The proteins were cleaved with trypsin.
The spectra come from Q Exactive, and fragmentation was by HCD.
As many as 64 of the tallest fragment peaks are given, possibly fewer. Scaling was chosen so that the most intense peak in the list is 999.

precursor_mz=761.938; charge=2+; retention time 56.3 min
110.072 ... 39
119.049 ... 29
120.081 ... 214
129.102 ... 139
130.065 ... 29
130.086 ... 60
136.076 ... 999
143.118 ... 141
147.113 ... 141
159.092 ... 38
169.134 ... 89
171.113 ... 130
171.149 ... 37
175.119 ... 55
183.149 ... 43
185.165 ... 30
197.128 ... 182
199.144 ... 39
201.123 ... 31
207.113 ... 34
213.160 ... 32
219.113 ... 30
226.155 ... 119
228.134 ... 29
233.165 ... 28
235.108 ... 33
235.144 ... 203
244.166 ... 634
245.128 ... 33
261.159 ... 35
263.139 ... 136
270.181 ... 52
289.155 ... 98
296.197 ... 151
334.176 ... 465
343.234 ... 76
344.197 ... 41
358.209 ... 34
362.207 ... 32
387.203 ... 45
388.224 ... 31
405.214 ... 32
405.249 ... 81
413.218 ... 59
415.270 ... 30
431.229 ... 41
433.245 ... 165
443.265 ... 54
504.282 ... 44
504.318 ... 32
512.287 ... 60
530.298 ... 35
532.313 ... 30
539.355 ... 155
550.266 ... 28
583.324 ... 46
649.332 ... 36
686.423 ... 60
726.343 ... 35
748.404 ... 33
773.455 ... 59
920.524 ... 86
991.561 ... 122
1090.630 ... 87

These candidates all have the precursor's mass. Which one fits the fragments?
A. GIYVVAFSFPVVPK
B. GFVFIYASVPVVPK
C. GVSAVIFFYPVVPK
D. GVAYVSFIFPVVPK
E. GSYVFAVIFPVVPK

Candidate A.

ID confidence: almost certain, 99%
Explained peaks: 147.113: y1, 244.166: y2, 343.234: y3, 539.355: y5, 686.423: y6, 773.455: y7, 920.524: y8, 991.561: y9, 1090.630: y10, 171.113: b2, 334.176: b3, 433.245: b4, 532.313: b5, 129.102: y1-H2O, 130.086: y1-NH3, 226.155: y2-H2O, 143.118: a2, 405.249: a4, 504.318: a5, 169.134: int(PV-CO), 171.149: int(VV-CO), 197.128: int(PV), 199.144: int(VV), 207.113: int(FS-CO), 219.113: int(AF), 235.108: int(FS), 235.144: int(YV-CO), 245.128: int(FP), 263.139: int(YV), 270.181: int(VVA), 296.197: int(PVV), 344.197: int(FPV), 362.207: int(YVV), 405.214: int(VAFS), 431.229: int(SFPV), 443.265: int(FPVV), 120.081: immonium F, 136.076: immonium Y